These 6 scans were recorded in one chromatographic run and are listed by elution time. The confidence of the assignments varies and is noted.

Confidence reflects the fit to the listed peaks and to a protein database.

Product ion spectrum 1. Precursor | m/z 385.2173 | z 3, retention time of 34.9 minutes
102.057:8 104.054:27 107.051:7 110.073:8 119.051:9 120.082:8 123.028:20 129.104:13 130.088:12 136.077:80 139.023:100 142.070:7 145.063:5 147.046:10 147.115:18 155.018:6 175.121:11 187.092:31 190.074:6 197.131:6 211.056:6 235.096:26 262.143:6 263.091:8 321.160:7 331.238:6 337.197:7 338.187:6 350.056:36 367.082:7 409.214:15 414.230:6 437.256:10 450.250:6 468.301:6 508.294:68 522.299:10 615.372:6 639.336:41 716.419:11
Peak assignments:
- 147.115: y1
- 129.104: y1-H2O
- 130.088: y1-NH3
- 110.073: Imm-H
- 102.057: Imm-E
What it could be:
1. VEDLHVSVAGK (uncertain)
Neutral mass: 1152.630 Da

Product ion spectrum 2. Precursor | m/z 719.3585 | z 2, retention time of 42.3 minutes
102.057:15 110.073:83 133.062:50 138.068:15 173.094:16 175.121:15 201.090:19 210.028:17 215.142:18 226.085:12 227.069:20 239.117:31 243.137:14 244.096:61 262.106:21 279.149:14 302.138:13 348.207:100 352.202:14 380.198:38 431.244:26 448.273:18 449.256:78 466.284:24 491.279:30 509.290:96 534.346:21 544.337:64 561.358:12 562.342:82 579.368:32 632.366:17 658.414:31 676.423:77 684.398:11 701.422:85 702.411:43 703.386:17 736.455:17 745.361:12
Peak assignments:
- 244.096: b2
- 133.062: y1
- 262.106: y2
- 227.069: b2-NH3
- 102.057: Imm-E
- 226.085: b2-H2O
- 745.361: b7-NH3
What it could be:
1. QDGKYGLLETAEN (probable)
Chemical formula: C61H96N16O24; Calculated monoisotopic mass: 1436.6783 Da; Neutral mass: 1436.702 Da

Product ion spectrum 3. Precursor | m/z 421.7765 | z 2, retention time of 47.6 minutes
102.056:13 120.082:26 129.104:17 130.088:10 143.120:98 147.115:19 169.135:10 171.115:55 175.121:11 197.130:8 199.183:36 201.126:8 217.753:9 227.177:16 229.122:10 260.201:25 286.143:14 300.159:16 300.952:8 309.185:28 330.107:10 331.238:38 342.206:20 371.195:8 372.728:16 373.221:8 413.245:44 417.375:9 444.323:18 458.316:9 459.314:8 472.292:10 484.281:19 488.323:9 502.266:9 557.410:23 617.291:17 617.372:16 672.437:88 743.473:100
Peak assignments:
- 743.473: y7
- 143.120: a2
- 672.437: y6
- 171.115: b2
- 413.245: internal-ADLI
- 331.238: y3
- 199.183: internal-LI-CO
- 260.201: y2
- 557.410: y5
- 342.206: internal-DLI
- 147.115: y1
- 444.323: y4
- 129.104: y1-H2O
- 300.159: internal-ADL
- 227.177: internal-LI
- 286.143: b3
- 229.122: internal-DL
- 130.088: y1-NH3
- 201.126: internal-DL-CO
What it could be:
1. VADLIALK (secure)
Chemical formula: C39H71N9O11; Calculated monoisotopic mass: 841.5273 Da; Neutral mass: 841.538 Da

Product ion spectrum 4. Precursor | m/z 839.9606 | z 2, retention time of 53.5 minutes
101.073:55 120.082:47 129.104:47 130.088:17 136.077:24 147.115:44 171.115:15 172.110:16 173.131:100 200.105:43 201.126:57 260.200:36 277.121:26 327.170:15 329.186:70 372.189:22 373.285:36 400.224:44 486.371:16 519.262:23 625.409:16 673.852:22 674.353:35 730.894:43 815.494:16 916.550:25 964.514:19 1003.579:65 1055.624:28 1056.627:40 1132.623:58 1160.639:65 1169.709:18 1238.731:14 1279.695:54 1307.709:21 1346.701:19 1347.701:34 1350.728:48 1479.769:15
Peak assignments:
- 173.131: a2
- 329.186: b3
- 1003.579: y9
- 1132.623: y10
- 201.126: b2
- 101.073: Imm-Q
- 1279.695: y11
- 1350.728: y12
- 120.082: Imm-F
- 129.104: y1-H2O
- 400.224: b4
- 147.115: y1
- 730.894: y13-H2O²⁺
- 200.105: internal-QA
- 260.200: y2
- 373.285: y3
- 277.121: internal-FE
- 916.550: y8
- 130.088: y1-NH3
- 172.110: internal-QA-CO
- 486.371: y4
- 815.494: y7
What it could be:
1. TVQAFESTEEAIIIK (secure)
Chemical formula: C75H123N17O26; Calculated monoisotopic mass: 1677.8825 Da; Neutral mass: 1677.907 Da

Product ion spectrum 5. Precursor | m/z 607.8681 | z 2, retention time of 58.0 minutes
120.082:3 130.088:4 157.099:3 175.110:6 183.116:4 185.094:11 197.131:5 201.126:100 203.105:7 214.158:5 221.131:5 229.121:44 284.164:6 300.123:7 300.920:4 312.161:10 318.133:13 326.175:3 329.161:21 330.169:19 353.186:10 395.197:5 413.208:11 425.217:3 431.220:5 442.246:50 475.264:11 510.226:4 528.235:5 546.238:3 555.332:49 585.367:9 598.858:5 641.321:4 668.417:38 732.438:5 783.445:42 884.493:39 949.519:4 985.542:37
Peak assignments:
- 353.186: b3-NH3
- 585.367: y5
- 732.438: y6
- 598.858: parent-H2O²⁺
- 214.158: a2
- 130.088: y1-NH3
- 120.082: Imm-F
What it could be:
1. QLQLFPVEIK (uncertain)
Neutral mass: 1213.722 Da

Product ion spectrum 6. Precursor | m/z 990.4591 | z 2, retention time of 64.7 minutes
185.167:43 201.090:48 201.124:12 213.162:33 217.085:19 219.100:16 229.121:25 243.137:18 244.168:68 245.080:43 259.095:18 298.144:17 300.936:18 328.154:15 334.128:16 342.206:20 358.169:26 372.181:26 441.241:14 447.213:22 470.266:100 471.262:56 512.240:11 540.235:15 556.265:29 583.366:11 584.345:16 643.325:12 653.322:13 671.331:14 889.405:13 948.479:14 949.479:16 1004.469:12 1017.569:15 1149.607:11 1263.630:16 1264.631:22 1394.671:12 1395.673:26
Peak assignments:
- 201.090: y2-H2O
- 447.213: y4
- 219.100: y2
- 334.128: y3
- 540.235: b5-H2O
- 328.154: b3
- 671.331: b6
- 653.322: b6-H2O
- 1004.469: b9
What it could be:
1. ETPTELDFADVDTVLDEA (probable)
Chemical formula: C85H130N18O36; Calculated monoisotopic mass: 1978.8895 Da; Neutral mass: 1978.904 Da
Another precursor seems to contribute: VIEELMDTVDSYIPEPK, 2+, precursor 989.50. Ions: b2 213.162, y2 244.168, b3 342.206, y4 470.266, y8 948.479, y11 1263.630, y12 1394.671

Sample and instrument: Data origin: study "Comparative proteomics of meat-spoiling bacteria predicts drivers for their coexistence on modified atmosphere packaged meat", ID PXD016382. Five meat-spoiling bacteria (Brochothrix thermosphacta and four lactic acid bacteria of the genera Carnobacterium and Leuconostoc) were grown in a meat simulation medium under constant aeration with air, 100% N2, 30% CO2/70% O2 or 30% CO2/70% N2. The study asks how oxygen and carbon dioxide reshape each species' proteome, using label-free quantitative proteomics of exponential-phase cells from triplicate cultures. Recorded for this sample: material: bacterial cells; medium: meat simulation medium; time: exponential growth phase. For digestion, trypsin was used. Spectra were recorded on Q Exactive HF-X using HCD fragmentation.